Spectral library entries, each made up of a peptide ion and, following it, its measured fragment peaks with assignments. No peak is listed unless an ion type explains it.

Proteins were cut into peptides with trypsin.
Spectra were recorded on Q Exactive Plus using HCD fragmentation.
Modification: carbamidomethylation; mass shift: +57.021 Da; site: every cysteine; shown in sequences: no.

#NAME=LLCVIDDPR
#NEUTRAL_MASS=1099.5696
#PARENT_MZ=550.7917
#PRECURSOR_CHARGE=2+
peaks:
874.402 [0.101] y7+
714.374 [0.067] b6+
615.306 [0.087] y5+
387.203 [0.109] b3+
373.187 [0.037] int(LCV)
274.121 [0.029] int(LC)
272.170 [1.000] y2+
260.105 [0.090] int(CV)
255.144 [0.035] y2-NH3+
232.110 [0.110] int(CV-CO)
227.174 [0.113] b2+
213.159 [0.025] int(VI)
199.179 [0.258] a2+
185.164 [0.034] int(VI-CO)
175.119 [0.107] y1+
133.042 [0.153] C(cam) immonium
112.087 [0.025] R-NH3 immonium
86.096 [0.799] L/I immonium
Conf.: 99%

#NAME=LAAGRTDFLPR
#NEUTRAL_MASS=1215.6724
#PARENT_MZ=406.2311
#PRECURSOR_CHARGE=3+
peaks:
944.489 [0.015] y8-NH3+
832.426 [0.018] b8+
748.392 [0.025] y6+
647.347 [0.016] y5+
552.298 [0.209] y10++
532.321 [0.083] y4+
516.780 [0.183] y9++
481.263 [0.024] y8++
272.170 [0.035] y2+
255.143 [0.044] y2-NH3+
185.127 [0.046] b2+
175.118 [0.083] y1+
157.133 [0.112] a2+
143.081 [0.025] int(AA)
129.065 [0.037] int(AG)
120.080 [0.278] F immonium
115.086 [0.034] int(AA-CO)
112.086 [0.048] R-NH3 immonium
101.071 [0.045] int(AG-CO)
88.039 [0.019] D immonium
86.096 [1.000] L/I immonium
Conf.: 99%

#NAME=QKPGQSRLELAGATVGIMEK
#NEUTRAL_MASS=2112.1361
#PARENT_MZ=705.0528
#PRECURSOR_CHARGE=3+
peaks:
1089.594 [0.036] y11+
1007.526 [0.029] b9-NH3+
976.510 [0.079] y10+
928.994 [1.000] y18++
920.488 [0.091] y18-NH3++
919.989 [0.067] y18-H2O++
905.473 [0.112] y9+
880.471 [0.069] y17++
848.451 [0.030] y8+
845.466 [0.034] b17-NH3++
844.972 [0.030] b17-H2O++
788.431 [0.105] b16-H2O++
777.414 [0.080] y7+
710.880 [0.041] b14-NH3++
699.378 [0.190] precursor-NH3+++
699.046 [0.099] precursor-H2O+++
676.369 [0.069] y6+
660.353 [0.065] b13-NH3++
596.326 [0.035] b11-NH3++
577.299 [0.183] y5+
560.809 [0.033] b10-NH3++
526.269 [0.029] int(PGQSR)
520.283 [0.028] y4+
504.266 [0.042] b9-NH3++
407.194 [0.194] y3+
283.140 [0.041] int(PGQ)
276.155 [0.085] y2+
261.089 [0.029] int(ME)
258.144 [0.127] y2-H2O+
240.133 [0.419] b2-NH3+
239.149 [0.694] b2-H2O+
201.123 [0.030] int(TV)
173.128 [0.030] int(TV-CO)
147.112 [0.129] y1+
Conf.: 99%